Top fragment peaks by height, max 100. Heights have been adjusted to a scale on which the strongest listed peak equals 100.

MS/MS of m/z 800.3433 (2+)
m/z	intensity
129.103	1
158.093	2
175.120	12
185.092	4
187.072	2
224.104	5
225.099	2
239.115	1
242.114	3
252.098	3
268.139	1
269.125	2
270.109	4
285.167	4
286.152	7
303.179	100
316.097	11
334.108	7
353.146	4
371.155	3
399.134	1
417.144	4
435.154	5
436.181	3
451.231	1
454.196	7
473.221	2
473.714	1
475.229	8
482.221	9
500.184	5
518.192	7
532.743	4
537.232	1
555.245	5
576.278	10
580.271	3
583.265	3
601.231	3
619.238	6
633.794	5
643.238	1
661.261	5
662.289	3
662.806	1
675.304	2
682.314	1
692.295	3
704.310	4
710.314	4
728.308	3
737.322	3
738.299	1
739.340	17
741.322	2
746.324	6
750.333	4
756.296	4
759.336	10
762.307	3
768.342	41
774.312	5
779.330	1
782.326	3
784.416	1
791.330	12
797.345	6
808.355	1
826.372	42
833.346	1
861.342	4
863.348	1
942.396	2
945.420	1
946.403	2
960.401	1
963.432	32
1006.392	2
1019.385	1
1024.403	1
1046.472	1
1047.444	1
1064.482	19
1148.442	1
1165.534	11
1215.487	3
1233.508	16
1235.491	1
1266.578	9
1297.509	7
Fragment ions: 303.179 = y2, 826.372 = y7, 768.342 = parent-CH4SO^2, 963.432 = y8, 1064.482 = y9, 739.340 = y6, 1233.508 = b12-CH4SO, 791.330 = parent-H2O^2, 175.120 = y1, 1165.534 = y10, 316.097 = b3-H2O, 576.278 = y5, 482.221 = y8^2, 1266.578 = y11, 475.229 = y4, 1297.509 = b12, 518.192 = b5-H2O, 286.152 = y2-NH3, 334.108 = b3, 619.238 = b6-H2O, 797.345 = b8-CH4SO, 633.794 = y11^2, 435.154 = b4, 774.312 = b7, 710.314 = b7-CH4SO, 417.144 = b4-H2O, 285.167 = y2-H2O, 756.296 = b7-H2O, 270.109 = b3-CH4SO, 532.743 = y9^2, 861.342 = b8, 371.155 = b4-CH4SO, 583.265 = y10^2, 946.403 = y8-NH3, 1006.392 = b9-H2O, 158.093 = y1-NH3, 187.072 = b2, 225.099 = int HS, 808.355 = y7-H2O, 945.420 = y8-H2O, 1047.444 = y9-NH3, 239.115 = int TH, 833.346 = a8, 1046.472 = y9-H2O, 1024.403 = b9
ID: [Formyl]-GTM[Oxidation]TTTHSYTGDQR
Reliability: 75%
Alternative assignments: GT[Formyl]M[Oxidation]TTTHSYTGDQR (15%)
Precursor neutral mass: 1598.672 Da

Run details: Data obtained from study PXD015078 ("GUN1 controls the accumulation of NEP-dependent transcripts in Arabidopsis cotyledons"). The sample is from Arabidopsis thaliana. Cleavage enzyme: trypsin. The measurements were made on Q Exactive.